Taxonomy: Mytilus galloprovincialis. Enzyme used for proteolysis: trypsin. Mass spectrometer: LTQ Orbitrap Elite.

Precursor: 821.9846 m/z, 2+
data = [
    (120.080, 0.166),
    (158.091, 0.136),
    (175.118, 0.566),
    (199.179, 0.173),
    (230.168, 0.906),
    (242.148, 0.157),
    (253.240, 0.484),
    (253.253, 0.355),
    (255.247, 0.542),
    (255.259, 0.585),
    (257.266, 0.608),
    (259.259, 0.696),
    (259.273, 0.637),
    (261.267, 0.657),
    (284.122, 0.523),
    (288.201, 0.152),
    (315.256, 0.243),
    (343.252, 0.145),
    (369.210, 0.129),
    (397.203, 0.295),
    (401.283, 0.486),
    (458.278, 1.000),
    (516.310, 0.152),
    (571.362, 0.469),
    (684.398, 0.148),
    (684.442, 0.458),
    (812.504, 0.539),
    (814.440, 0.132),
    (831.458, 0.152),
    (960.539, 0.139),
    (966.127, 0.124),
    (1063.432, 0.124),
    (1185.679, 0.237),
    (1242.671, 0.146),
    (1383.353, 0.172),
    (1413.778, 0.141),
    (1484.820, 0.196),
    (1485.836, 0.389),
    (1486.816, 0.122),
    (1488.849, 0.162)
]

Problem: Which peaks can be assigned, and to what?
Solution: y1 +R at 175.118, y2 +I at 288.201, y3 +L at 401.283, y4 +D at 516.310, y6 +PA at 684.398, y7 +F at 831.458, y10 +LLQ at 1185.679, b1 +(tmt)-I at 343.252, b2 +D at 458.278, b3 +L at 571.362, b4 +L at 684.442, b5 +Q at 812.504, b9 at 1242.671, y1-NH3 at 158.091, y7-NH3 at 814.440, a1 at 315.256, int PAD at 284.122, int PADL at 397.203, immonium F at 120.080, cleaved tag at 230.168

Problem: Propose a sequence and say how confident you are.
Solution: (tmt)-IDLLQFPADLIR, 0.99